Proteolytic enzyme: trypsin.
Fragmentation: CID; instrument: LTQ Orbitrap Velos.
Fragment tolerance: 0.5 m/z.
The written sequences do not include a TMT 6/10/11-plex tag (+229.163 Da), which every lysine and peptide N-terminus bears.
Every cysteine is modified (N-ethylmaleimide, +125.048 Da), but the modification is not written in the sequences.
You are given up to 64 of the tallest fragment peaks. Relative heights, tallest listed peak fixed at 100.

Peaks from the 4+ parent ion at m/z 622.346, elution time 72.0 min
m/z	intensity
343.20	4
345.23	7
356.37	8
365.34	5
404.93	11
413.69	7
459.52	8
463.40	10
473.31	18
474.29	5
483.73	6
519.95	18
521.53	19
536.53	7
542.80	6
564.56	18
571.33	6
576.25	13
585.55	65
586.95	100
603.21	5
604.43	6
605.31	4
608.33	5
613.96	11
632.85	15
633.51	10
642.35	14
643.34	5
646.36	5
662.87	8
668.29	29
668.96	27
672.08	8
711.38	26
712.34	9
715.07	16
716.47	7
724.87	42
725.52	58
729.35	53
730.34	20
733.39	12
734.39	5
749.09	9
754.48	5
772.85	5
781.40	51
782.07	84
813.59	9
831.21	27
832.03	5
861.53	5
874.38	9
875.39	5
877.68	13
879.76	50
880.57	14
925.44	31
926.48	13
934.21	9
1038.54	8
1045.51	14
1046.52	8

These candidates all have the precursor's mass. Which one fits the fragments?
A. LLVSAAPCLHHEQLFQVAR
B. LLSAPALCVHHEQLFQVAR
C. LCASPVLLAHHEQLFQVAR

(C)

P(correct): 99%
Interpreted peaks: b1+ = 343.20, y3+ = 345.23, y4+ = 473.31, y4+ isotope = 474.29, y13+++ = 521.53, y9++ = 564.56, b2+ = 571.33, b13+++ = 585.55, y15+++ = 586.95, y10++ = 632.85, b3+ = 642.35, b3+ isotope = 643.34, y11++ = 668.29, b4-H2O+ = 711.38, b4-H2O+ isotope = 712.34, y12++ = 724.87, b4+ = 729.35, b4+ isotope = 730.34, y6+ = 733.39, y6+ isotope = 734.39, b11++ = 749.09, y13++ = 781.40, b12++ = 813.59, y14++ = 831.21, y7+ = 861.53, b13++ = 877.68, y15++ = 879.76, b6+ = 925.44, b6+ isotope = 926.48, b14++ = 934.21, b7+ = 1038.54